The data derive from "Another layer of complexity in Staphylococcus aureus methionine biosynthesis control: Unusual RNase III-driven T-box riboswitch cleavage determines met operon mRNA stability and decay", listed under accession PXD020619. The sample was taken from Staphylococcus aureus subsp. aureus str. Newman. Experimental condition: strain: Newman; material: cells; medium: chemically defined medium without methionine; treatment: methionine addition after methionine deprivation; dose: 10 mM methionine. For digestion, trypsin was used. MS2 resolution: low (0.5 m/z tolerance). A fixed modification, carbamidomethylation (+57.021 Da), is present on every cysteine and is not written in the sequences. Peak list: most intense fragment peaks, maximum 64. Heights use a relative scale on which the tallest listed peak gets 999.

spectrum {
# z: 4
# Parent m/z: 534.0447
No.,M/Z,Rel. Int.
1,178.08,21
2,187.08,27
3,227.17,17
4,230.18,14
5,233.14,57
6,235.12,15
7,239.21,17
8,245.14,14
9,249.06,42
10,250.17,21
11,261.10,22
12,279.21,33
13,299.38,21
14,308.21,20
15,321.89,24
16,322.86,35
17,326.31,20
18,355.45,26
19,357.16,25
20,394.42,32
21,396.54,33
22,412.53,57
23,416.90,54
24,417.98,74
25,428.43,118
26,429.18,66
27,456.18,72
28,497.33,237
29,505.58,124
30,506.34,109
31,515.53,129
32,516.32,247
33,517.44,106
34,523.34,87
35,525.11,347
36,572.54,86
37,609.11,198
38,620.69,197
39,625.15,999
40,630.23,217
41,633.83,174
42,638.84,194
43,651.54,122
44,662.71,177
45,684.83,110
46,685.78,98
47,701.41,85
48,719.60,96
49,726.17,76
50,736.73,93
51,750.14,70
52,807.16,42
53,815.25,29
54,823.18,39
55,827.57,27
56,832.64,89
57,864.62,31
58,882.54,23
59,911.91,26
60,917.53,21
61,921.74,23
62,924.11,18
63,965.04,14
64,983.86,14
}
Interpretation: R(+10)LNLPDLPTTTIGSFPQSR(+10)
Match confidence: 45%
Lower-ranked matches: -
Assignments:
322.86	y5^2
394.42	b3
416.90	b7^2
497.33	y4
651.54	y12^2
701.41	b6-H2O
719.60	b6
736.73	b14-H2O^2
832.64	b7